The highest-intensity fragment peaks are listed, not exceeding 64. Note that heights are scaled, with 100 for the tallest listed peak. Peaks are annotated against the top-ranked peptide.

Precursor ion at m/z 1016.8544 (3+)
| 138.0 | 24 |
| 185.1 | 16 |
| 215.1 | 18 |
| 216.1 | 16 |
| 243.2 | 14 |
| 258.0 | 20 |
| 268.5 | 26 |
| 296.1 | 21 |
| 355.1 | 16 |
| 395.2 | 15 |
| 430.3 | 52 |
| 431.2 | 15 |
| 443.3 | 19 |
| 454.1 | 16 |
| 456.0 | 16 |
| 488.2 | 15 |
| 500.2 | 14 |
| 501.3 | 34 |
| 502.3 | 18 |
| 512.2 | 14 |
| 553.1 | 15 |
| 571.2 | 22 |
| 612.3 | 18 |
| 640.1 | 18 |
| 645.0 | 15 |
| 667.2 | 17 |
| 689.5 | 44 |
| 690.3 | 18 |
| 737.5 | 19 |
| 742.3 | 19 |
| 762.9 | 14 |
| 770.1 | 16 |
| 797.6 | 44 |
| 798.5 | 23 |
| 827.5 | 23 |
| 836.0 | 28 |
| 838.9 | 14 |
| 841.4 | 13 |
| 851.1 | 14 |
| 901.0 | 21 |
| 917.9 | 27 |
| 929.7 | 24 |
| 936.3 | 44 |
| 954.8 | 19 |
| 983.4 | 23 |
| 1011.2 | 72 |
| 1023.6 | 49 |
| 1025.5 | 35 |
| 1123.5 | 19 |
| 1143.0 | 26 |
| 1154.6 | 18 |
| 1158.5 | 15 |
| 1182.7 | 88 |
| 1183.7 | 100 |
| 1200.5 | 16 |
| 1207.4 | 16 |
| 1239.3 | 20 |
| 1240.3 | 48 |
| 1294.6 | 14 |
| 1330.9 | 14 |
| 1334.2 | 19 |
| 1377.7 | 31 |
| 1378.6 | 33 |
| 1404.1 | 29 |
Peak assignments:
1182.7 y24²⁺
430.3 y4
1023.6 y10
689.5 y14²⁺
797.6 y8
501.3 y5
1378.6 y14 13C
1377.7 y14
836.0 b16²⁺
917.9 y18²⁺
798.5 y8 13C
571.2 b5
296.1 b3-H2O
1239.3 y25²⁺
443.3 b4
215.1 a2
431.2 y4 13C
243.2 b2
Candidate: ELAEQLGLSTGDKEKAPGAEPEPAQAPVSK with an M+1 precursor [good, 90%]
Modifications: none
Chemical formula: C131H215N35O48
Backbone bonds with an ion: 10 of 29
From protein: Eukaryotic translation initiation factor 3 subunit G-A (eif3g-a, Q6DJI8)
Position in protein: 168-197
Species: Xenopus laevis

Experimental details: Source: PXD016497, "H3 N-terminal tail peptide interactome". Origin (species): Xenopus laevis. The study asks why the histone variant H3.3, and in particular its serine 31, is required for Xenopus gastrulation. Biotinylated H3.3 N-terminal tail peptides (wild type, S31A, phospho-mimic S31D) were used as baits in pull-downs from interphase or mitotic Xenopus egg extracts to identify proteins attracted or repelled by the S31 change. Digestion of the proteins employed trypsin. Spectra from Orbitrap Fusion, fragmentation method HCD. MS2 resolution: low (0.5 m/z tolerance).